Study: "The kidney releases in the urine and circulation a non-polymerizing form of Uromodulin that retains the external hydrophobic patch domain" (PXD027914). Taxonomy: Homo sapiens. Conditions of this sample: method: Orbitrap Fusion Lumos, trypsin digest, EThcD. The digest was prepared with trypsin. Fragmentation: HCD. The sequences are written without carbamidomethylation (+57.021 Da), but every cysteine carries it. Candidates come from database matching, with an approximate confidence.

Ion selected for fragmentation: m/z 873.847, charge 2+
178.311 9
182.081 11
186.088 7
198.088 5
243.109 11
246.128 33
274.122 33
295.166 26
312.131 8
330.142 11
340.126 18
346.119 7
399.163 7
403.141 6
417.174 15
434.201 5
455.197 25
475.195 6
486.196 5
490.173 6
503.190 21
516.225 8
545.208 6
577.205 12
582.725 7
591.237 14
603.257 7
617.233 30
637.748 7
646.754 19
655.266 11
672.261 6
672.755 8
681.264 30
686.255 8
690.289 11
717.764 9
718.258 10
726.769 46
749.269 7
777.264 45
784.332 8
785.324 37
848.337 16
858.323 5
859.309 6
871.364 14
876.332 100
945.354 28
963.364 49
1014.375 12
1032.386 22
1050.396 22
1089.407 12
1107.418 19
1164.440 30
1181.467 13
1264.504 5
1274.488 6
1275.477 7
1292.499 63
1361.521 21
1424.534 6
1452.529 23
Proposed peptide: SDHYNCVSSGGQCLY, almost certain
Chemical formula: C71H103N21O27S2
Monoisotopic mass: 1745.6774 Da
Explained intensity: 77%
Protein: Beta-defensin 1 (DEFB1, P60022)
Protein positions: 32-46
Taxon: Homo sapiens
Neutral mass: 1745.679 Da
Order not fixed by the main ion series: S1-H3
Peak assignments: 182.081 = y1; 186.088 = int GQ; 243.109 = int GGQ; 246.128 = int CL-CO; 274.122 = int CL; 295.166 = y2; 312.131 = a3; 330.142 = int SGGQ; 340.126 = b3; 346.119 = int GQC; 403.141 = int GGQC; 455.197 = y3; 475.195 = a4; 503.190 = b4; 545.208 = b10-H2O++; 582.725 = b11++; 617.233 = b5; 637.748 = b12-H2O++; 646.754 = b12++; 717.764 = b13-H2O++; 718.258 = b13-NH3++; 726.769 = b13++; 749.269 = a6; 777.264 = b6; 784.332 = y7; 848.337 = a7; 858.323 = b7-H2O; 859.309 = b7-NH3; 871.364 = y8; 876.332 = b7; 945.354 = b8-H2O; 963.364 = b8; 1032.386 = b9-H2O; 1050.396 = b9; 1089.407 = b10-H2O; 1107.418 = b10; 1164.440 = b11; 1264.504 = a12; 1274.488 = b12-H2O; 1275.477 = b12-NH3; 1292.499 = b12; 1424.534 = a13; 1452.529 = b13